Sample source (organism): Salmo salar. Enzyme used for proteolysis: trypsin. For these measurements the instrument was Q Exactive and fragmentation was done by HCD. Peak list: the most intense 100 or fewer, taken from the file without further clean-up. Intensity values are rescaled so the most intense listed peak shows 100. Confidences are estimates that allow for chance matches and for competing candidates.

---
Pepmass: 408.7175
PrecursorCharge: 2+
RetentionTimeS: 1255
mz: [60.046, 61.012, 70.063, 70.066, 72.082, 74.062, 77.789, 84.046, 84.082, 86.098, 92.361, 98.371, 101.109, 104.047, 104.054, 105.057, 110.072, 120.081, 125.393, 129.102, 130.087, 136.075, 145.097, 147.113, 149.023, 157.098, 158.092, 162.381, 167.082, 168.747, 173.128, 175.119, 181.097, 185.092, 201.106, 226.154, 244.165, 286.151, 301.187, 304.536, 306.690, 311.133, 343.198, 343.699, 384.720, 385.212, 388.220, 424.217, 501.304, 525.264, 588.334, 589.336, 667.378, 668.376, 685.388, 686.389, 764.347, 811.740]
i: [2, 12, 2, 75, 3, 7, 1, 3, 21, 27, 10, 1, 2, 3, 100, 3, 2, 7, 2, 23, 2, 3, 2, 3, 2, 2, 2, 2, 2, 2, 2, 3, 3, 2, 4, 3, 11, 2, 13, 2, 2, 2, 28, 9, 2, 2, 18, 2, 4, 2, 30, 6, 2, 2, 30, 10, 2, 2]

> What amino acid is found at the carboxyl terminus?
Lysine, K.

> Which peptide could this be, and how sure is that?
1) MPSISGPK (99%)

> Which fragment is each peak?
147.113 y1, 244.165 y2, 301.187 y3, 388.220 y4, 501.304 y5, 588.334 y6, 685.388 y7, 343.198 y7 2+, 129.102 y1-H2O, 130.087 y1-NH3, 226.154 y2-H2O, 667.378 y7-H2O, 201.106 a2, 157.098 internal PS-CO, 167.082 internal PS-H2O, 185.092 internal PS, 385.212 internal PSIS, 70.066 imm(P), 84.082 imm(K-NH3), 86.098 imm(L/I), 101.109 imm(K), 104.054 imm(M), 105.057 imm(M) iso1, 343.699 y7 2+ iso1, 589.336 y6 iso1, 686.389 y7 iso1

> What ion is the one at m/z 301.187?
At m/z 301.187: y3, corresponding to the last 3 residues (GPK), charge 1+.